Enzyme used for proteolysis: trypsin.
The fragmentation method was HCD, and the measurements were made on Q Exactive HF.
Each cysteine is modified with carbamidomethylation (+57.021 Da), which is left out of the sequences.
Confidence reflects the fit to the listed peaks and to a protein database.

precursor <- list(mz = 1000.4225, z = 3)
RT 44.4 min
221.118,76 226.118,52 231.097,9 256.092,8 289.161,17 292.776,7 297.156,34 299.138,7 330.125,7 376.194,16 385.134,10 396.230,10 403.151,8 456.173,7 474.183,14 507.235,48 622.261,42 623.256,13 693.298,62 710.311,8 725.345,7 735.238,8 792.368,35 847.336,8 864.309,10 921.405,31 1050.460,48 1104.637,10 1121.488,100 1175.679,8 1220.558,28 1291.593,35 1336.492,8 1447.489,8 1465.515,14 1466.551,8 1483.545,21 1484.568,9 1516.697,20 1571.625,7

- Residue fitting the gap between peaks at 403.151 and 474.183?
  Peak-to-peak difference 71.032; matches alanine (A), residue mass 71.037.

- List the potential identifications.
  GDTEAQSGTGDDSDFPQAVAEEVADMSGGR 99%

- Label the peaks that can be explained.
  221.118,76 [?] 226.118,52 [int(PQ)] 231.097,9 [int(TE)] 256.092,8 [b3-H2O+] 289.161,17 [y3+] 292.776,7 [?] 297.156,34 [int(PQA)] 299.138,7 [?] 330.125,7 [?] 376.194,16 [y4+] 385.134,10 [b4-H2O+] 396.230,10 [?] 403.151,8 [b4+] 456.173,7 [b5-H2O+] 474.183,14 [b5+] 507.235,48 [y5+] 622.261,42 [y6+] 623.256,13 [?] 693.298,62 [y7+] 710.311,8 [?] 725.345,7 [?] 735.238,8 [?] 792.368,35 [y8+] 847.336,8 [b9+] 864.309,10 [?] 921.405,31 [y9+] 1050.460,48 [y10+] 1104.637,10 [?] 1121.488,100 [y11+] 1175.679,8 [?] 1220.558,28 [y12+] 1291.593,35 [y13+] 1336.492,8 [?] 1447.489,8 [?] 1465.515,14 [?] 1466.551,8 [?] 1483.545,21 [b15+] 1484.568,9 [?] 1516.697,20 [y15+] 1571.625,7 [?]